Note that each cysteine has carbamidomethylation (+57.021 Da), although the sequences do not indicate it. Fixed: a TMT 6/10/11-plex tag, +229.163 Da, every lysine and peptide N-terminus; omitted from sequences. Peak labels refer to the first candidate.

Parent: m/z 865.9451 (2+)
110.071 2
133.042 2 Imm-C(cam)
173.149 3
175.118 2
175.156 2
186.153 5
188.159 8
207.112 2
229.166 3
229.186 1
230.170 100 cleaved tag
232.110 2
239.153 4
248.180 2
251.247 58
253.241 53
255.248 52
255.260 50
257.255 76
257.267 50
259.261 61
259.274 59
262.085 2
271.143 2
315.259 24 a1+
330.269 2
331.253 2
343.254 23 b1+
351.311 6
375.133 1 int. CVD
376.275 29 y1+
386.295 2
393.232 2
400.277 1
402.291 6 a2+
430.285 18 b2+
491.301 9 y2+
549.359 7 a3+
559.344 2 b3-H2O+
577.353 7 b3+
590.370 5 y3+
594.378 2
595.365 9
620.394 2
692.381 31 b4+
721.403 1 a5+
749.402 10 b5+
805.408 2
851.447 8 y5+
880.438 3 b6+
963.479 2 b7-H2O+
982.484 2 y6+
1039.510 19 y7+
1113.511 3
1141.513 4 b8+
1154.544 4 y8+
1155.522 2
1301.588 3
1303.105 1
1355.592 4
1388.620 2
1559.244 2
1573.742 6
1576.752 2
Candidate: LSFN[Deamidated]GMTCVDK [0.99]
Modifications: deamidation on N4
Monoisotopic mass: 1729.8785 Da
Precursor mass error: -1.6 ppm
Share of listed intensity explained: 37%
Bonds covered: 9 of 10
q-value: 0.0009
Precursor neutral mass: 1729.876 Da

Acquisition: Origin (species): Mytilus galloprovincialis. Sample conditions: material: oocytes; multiplexed conditions: seawater control, DMSO 1.5 M, ethylene glycol 1.5 M, each cryoprotectant with flash freezing or monitored slow freezing; fraction: 5. Digest: trypsin. Mass spectrometer: LTQ Orbitrap Elite.